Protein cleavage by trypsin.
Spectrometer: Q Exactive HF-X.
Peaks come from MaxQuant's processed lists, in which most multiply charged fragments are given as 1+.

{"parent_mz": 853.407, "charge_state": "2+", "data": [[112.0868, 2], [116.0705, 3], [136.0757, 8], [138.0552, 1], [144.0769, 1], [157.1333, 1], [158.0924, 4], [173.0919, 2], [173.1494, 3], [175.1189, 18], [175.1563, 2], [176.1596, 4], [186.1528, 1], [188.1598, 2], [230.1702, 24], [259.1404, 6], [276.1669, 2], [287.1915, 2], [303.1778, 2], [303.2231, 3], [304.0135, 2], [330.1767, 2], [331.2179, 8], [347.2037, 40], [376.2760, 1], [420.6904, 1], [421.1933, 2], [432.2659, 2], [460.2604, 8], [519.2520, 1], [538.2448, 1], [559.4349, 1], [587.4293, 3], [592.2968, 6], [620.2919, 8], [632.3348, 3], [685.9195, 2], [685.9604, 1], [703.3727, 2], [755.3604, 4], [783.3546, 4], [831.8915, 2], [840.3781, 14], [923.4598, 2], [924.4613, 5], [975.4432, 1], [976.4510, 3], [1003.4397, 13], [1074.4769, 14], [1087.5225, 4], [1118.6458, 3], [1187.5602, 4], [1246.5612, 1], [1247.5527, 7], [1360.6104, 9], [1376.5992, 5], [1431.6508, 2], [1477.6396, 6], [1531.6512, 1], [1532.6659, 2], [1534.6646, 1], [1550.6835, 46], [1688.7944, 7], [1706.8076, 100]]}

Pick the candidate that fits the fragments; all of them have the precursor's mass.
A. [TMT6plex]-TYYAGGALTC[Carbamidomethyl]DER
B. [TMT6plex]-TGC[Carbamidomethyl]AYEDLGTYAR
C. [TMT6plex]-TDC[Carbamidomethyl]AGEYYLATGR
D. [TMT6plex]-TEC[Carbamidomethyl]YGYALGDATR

[TMT6plex]-TEC[Carbamidomethyl]YGYALGDATR, candidate D. Matched b and y fragment ions: 2 for A, 3 for B, 2 for C and 16 for D.

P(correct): 99%
What each peak is: 112.09 = immonium R-NH3, 136.08 = immonium Y, 158.09 = y1-NH3, 175.12 = y1, 230.17 = intact tag, 259.14 = y2-NH3, 276.17 = y2, 303.22 = a1, 330.18 = y3-NH3, 331.22 = b1, 347.20 = y3, 432.27 = a2, 460.26 = b2, 519.25 = y5, 592.30 = a3, 620.29 = b3, 632.33 = y6, 703.37 = y7, 755.36 = a4, 783.35 = b4, 840.38 = b5, 923.46 = y9, 975.44 = a6, 1003.44 = b6, 1074.48 = b7, 1187.56 = b8, 1246.56 = y11